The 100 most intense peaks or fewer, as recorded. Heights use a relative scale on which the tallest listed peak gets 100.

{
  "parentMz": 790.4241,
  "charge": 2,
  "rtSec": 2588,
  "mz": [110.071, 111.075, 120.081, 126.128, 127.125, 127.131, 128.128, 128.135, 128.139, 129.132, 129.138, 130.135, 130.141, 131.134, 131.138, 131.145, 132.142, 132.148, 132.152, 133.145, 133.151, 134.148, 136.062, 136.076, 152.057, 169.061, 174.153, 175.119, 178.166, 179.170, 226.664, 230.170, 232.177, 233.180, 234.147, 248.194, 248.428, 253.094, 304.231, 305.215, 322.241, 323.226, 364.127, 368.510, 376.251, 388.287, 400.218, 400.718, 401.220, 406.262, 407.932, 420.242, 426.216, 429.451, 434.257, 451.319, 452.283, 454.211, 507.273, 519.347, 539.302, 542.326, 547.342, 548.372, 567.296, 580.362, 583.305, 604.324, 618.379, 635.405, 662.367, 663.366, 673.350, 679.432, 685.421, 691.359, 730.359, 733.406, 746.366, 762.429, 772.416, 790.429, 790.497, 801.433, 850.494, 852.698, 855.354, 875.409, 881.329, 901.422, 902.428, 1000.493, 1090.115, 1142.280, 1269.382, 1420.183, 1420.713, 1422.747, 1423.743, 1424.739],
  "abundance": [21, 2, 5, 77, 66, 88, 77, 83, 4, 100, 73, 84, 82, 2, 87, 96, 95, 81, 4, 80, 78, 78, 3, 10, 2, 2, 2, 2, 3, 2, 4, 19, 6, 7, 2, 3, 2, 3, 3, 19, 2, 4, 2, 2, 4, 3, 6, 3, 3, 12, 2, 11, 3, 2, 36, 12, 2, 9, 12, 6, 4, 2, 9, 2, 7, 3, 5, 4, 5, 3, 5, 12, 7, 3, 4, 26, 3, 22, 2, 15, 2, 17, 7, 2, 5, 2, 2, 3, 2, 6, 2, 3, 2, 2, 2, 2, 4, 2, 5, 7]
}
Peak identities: 451.319 y1; 580.362 y2; 679.432 y3; 850.494 y5; 454.211 b1; 567.296 b2; 730.359 b3; 901.422 b5; 1000.493 b6; 426.216 a1; 539.302 a2; 790.429 prec 2+; 136.076 immonium Y; 305.215 intact tag; 126.128 reporter; 127.125 reporter; 127.131 reporter; 128.128 reporter; 128.135 reporter; 128.139 reporter; 129.132 reporter; 129.138 reporter; 130.135 reporter; 130.141 reporter; 131.134 reporter; 131.138 reporter; 131.145 reporter; 132.142 reporter; 132.148 reporter; 132.152 reporter; 133.145 reporter; 133.151 reporter; 134.148 reporter; 902.428 b5 isotope
Interpretation: (tmtpro)-C(mmts)LYGNVEK(tmtpro)
How sure: medium
Close rivals: -

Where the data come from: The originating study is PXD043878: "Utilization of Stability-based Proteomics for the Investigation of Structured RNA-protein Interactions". Taxon: Homo sapiens. Digestion of the proteins employed trypsin. Fragment spectra were generated by HCD and measured on Orbitrap Exploris 480.